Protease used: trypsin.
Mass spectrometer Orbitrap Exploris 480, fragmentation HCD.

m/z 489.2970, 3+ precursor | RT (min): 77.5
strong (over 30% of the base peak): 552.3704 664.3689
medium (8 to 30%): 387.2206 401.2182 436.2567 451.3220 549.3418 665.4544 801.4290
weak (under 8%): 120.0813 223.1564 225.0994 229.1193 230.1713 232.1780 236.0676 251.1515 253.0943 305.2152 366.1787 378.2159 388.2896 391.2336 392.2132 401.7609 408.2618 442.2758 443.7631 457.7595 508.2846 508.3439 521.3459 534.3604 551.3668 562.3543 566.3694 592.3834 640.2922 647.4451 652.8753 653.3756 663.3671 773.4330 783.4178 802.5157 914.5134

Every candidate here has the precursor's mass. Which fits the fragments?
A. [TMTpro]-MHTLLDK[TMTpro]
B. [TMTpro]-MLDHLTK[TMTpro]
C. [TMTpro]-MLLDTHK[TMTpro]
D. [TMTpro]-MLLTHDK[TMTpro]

Option B.

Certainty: almost certain
Peak annotations:
y1 451.3220
y2 552.3704
y3 665.4544
y4 802.5157
y4++ 401.7609
b1 436.2567
b2 549.3418
b3 664.3689
b4 801.4290
b4++ 401.2182
b5 914.5134
b5++ 457.7595
b6++ 508.2846
y2-H2O 534.3604
y3-H2O 647.4451
b4-H2O 783.4178
b4-H2O++ 392.2132
a1 408.2618
a2 521.3459
a4 773.4330
internal-HL-CO 223.1564
internal-DH-CO 225.0994
internal-LD 229.1193
internal-HL 251.1515
internal-DH 253.0943
internal-LDH 366.1787
tag ion 305.2152